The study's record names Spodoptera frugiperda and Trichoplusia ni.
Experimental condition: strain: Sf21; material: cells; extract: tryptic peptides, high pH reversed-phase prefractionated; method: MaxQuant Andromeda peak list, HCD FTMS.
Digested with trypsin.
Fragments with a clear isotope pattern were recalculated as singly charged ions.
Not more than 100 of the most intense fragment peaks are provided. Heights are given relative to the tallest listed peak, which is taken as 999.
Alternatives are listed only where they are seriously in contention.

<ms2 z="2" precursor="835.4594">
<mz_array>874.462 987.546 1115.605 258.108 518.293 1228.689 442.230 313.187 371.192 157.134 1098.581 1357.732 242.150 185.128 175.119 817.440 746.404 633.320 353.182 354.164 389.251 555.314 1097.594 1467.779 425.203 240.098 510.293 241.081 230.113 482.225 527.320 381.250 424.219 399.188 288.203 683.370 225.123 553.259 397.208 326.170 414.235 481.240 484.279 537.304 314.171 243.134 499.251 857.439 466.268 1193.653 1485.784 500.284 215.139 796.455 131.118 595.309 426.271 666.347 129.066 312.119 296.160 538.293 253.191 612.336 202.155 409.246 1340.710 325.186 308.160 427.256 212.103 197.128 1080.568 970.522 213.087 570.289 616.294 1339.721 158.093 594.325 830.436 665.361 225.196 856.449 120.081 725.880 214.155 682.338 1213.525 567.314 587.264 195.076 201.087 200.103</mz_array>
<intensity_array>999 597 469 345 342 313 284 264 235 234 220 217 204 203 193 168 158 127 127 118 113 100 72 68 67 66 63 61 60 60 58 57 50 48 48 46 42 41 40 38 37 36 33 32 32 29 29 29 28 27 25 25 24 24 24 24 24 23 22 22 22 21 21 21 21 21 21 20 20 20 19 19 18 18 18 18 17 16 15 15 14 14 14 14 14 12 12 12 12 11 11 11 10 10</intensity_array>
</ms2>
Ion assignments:
175.119: y1
288.203: y2
389.251: y3
518.293: y4
633.320: y5
746.404: y6
817.440: y7
874.462: y8
987.546: y9
1115.605: y10
1228.689: y11
1357.732: y12
1485.784: y13
185.128: b2
313.187: b3
442.230: b4
555.314: b5
683.370: b6
796.455: b7
158.093: y1-NH3
500.284: y4-H2O
616.294: y5-NH3
856.449: y8-H2O
857.439: y8-NH3
970.522: y9-NH3
1097.594: y10-H2O
1098.581: y10-NH3
1339.721: y12-H2O
1340.710: y12-NH3
1467.779: y13-H2O
296.160: b3-NH3
424.219: b4-H2O
425.203: b4-NH3
537.304: b5-H2O
665.361: b6-H2O
666.347: b6-NH3
157.134: a2
414.235: a4
527.320: a5
129.066: internal-GA
197.128: internal-TI-H2O
214.155: internal-LQ-CO
215.139: internal-TI
225.123: internal-EL-H2O
230.113: internal-QE-CO
240.098: internal-QE-H2O
242.150: internal-LQ
243.134: internal-EL
258.108: internal-QE
353.182: internal-LQE-H2O
371.192: internal-LQE
484.279: internal-LQEL
499.251: internal-QELQ
Possible identities:
  ALQELQLGALDETIR (99%)
PTMs: none
Calculated monoisotopic mass: 1668.9046 Da
Precursor error: -0.2 ppm
Cleavages seen: 13 of 14
Protein's organism: Spodoptera frugiperda